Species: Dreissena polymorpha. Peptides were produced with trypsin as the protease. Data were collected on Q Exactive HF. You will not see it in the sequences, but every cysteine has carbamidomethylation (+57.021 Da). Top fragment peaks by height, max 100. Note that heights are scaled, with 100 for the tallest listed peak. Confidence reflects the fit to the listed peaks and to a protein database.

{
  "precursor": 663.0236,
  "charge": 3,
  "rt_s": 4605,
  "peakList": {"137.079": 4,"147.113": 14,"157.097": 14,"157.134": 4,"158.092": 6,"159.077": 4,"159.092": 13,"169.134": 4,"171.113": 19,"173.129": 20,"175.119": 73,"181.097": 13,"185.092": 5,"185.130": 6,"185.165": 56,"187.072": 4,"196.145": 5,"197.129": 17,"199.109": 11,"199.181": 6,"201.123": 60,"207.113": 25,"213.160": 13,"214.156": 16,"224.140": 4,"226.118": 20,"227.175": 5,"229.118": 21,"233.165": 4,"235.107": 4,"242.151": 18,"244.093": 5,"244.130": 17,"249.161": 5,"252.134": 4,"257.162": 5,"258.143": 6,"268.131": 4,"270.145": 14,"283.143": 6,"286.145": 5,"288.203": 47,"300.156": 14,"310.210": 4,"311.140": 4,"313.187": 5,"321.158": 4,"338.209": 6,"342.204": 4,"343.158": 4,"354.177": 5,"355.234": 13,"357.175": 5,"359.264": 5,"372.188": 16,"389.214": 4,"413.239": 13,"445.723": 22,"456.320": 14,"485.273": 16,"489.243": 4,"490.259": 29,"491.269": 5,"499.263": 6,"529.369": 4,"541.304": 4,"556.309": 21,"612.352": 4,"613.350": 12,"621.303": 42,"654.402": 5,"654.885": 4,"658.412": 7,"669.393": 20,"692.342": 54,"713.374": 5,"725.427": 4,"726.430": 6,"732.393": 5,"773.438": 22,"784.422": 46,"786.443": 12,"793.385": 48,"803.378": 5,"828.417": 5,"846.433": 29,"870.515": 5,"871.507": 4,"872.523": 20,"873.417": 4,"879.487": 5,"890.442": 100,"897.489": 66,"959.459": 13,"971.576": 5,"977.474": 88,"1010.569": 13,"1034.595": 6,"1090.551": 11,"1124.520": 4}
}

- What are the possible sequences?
  DKQLAIDLISPTAMTVDR 99%

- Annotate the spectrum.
  157.10	internal-SP-CO
157.13	internal-LA-CO
158.09	y1-NH3
171.11	internal-PT-CO
173.13	internal-IS-CO
175.12	y1
181.10	internal-PT-H2O
185.09	internal-SP
185.13	internal-LA
199.11	internal-PT
199.18	internal-LI-CO
201.12	internal-IS
214.16	internal-QL-CO
226.12	b2-H2O
227.18	internal-LI
229.12	internal-ID
242.15	internal-QL
244.13	b2
257.16	internal-KQ
270.15	b5-NH3++
300.16	internal-AID
313.19	internal-QLA
342.20	internal-IDL
354.18	b3-H2O
357.18	internal-SPTA
372.19	b3
389.21	y3
413.24	internal-LAID
445.72	y8++
485.27	b4
489.24	y9++
490.26	y4
556.31	b5
621.30	y5
669.39	b6
692.34	y6
784.42	b7
793.39	y7
873.42	y8-NH3
879.49	b8-H2O
890.44	y8
959.46	y9-H2O
977.47	y9
1090.55	y10

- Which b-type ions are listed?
  b2, b3, b4, b5, b6 and b7.

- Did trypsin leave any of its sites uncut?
  1, namely after K2.

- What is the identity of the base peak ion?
  mz=890.442; ion=y8; description=the last 8 residues (PTAMTVDR), charge 1+